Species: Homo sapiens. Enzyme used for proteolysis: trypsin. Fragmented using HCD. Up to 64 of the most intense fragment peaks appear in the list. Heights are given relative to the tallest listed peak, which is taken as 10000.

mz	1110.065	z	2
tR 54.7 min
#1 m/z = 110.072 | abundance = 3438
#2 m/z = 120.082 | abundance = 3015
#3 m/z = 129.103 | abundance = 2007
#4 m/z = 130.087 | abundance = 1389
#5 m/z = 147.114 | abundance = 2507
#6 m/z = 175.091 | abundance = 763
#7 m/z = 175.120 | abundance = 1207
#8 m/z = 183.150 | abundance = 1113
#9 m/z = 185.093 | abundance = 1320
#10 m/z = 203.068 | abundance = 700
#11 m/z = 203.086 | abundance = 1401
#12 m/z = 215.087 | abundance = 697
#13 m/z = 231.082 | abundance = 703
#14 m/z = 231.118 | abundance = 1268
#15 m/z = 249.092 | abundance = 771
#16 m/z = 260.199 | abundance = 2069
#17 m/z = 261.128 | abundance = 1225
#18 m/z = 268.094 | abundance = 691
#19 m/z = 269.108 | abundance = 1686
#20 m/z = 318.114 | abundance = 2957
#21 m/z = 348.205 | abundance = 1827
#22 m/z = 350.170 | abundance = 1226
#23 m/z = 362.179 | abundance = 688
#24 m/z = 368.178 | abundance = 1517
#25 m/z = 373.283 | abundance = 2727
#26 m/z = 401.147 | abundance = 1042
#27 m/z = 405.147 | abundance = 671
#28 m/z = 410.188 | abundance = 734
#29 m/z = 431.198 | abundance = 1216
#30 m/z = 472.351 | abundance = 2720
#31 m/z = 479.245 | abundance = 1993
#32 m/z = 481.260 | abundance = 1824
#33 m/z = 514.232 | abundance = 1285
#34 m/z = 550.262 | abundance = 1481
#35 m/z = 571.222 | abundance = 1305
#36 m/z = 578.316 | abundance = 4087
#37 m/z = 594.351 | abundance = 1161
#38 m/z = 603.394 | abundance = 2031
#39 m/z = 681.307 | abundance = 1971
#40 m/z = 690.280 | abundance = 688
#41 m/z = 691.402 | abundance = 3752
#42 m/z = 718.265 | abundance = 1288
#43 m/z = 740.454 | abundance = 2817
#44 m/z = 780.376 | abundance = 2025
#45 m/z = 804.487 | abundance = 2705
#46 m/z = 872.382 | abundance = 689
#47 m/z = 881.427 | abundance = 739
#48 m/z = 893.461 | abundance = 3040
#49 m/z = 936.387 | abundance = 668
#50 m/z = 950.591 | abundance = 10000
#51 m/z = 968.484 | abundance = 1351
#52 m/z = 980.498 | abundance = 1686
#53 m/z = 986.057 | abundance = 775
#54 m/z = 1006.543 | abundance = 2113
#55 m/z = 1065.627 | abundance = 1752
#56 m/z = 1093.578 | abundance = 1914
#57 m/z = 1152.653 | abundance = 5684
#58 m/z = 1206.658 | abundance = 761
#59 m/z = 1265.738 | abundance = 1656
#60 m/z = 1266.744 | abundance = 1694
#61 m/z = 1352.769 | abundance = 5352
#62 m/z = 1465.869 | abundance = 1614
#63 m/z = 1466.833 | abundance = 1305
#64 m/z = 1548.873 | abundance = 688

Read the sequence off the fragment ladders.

Since the precursor at m/z 1110.065 has charge 2+, its neutral mass is 2218.115 Da.

In the y series, reading runs from the C-terminus and begins at water plus a proton (19.018):
y1 147.114: +128.096 = K
y2 260.199: +113.085 = L/I
y3 373.283: +113.084 = L/I
y4 472.351: +99.068 = V
y5 603.394: +131.043 = M
y6 740.454: +137.060 = H
y8 950.591: +210.137 = a gap that fits L/I + P (order open)
y9 1065.627: +115.036 = D
y10 1152.653: +87.026 = S
y11 1265.738: +113.085 = L/I
y12 1352.769: +87.031 = S
Step from the final y ion to the whole peptide (MH+): 866.35 = a gap, left open

b fragments, read from the N-terminus, starting with one proton (1.007):
b2 203.086: +202.079 = a gap that fits A + M, or D + S, or T + T (order open)
b3 318.114: +115.028 = D
b4 405.147: +87.033 = S

Between the cleavages of b 405.147 and y 1352.769, by the precursor mass: 462.21 = a gap, left open

Result: [202.079 Da]DS[462.21 Da]SLSD[210.137 Da]HMVLLK, incomplete where a mass is shown. L stands for leucine or isoleucine, which have the same mass.

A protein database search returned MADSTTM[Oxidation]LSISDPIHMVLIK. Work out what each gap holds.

MA weighs 202.078, for the gap of 202.079.
TTM[Oxidation]L weighs 462.215, for the gap of 462.21.
PI weighs 210.137, for the gap of 210.137.
Peptide mass: 2218.105 Da (calculated).

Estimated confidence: 99%
Ions assigned: immonium H 110.072, y(1)-H2O 129.103, y(1)-NH3 130.087, y(1) 147.114, a(2) 175.091, int(DS) 203.068, b(2) 203.086, int(TM[Oxidation]-H2O) 231.082, int(MV) 231.118, int(TM[Oxidation]) 249.092, y(2) 260.199, int(M[Oxidation]L) 261.128, int(HM) 269.108, b(3) 318.114, int(PIH) 348.205, int(TM[Oxidation]L) 362.179, int(HMV) 368.178, y(3) 373.283, b(4) 405.147, y(4) 472.351, int(PIHM) 479.245, int(IHMV) 481.260, int(PIHMV) 578.316, y(5) 603.394, b(7)-CH4SO 690.280, int(PIHMVL) 691.402, y(6) 740.454, b(9)-H2O 936.387, y(8) 950.591, y(9) 1065.627, y(10) 1152.653, y(11) 1265.738, y(11) 13C 1266.744, y(12) 1352.769